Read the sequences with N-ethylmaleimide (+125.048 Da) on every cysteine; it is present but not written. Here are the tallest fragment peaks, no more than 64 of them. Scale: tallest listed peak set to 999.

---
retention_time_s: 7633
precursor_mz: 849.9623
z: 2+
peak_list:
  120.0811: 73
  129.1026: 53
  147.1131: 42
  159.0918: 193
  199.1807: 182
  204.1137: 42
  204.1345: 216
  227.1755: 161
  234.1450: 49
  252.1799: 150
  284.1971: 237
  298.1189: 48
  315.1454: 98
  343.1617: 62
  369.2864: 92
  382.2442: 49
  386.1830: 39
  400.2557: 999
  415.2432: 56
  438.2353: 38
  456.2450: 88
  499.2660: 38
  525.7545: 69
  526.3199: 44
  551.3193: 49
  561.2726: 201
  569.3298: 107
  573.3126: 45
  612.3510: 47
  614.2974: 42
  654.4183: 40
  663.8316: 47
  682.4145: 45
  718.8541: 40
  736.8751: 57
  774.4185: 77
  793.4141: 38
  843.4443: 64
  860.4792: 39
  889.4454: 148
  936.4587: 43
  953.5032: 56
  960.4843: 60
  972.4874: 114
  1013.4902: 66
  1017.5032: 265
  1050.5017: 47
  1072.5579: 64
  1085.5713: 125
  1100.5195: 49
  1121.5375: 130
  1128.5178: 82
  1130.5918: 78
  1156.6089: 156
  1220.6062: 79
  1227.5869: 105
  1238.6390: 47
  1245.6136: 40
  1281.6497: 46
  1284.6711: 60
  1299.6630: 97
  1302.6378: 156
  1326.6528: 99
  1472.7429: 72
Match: ILGLGDLGAN(+0.98)GM(+15.99)GIPVGK
Est. probability: 0.99
PTMs: deamidation on N10 and oxidation on M12 | Elemental formula: C74H127N19O24S | Calculated monoisotopic mass: 1697.9022 Da | Precursor error: +4.6 ppm | Cleavages seen: 13 of 17 | Order not fixed by the main ion series: G11-I14, P15-V16
Assigned peaks: y1 = 147.1131 | y2 = 204.1345 | y4 = 400.2557 | y8 = 774.4185 | y9 = 889.4454 | y10 = 960.4843 | y11 = 1017.5032 | y12 = 1130.5918 | y13 = 1245.6136 | y14 = 1302.6378 | y16 = 1472.7429 | y16 2+ = 736.8751 | y17 2+ = 793.4141 | b2 = 227.1755 | b3 = 284.1971 | b6 = 569.3298 | b7 = 682.4145 | b14 = 1299.6630 | y1-H2O = 129.1026 | y4-H2O = 382.2442 | y11-CH4SO = 953.5032 | y14-CH4SO = 1238.6390 | b6-H2O = 551.3193 | b14-H2O = 1281.6497 | a2 = 199.1807 | a7 = 654.4183 | int(GLGD) = 343.1617

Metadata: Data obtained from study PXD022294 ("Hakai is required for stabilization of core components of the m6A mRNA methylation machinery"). Organism of origin: Drosophila melanogaster. Experimental condition: strain: S2R+; material: cells; silac mix: Hakai knockdown (heavy) vs lacZ control knockdown (light), forward. The digest was prepared with trypsin. Instrument: Q Exactive Plus; fragmentation: HCD.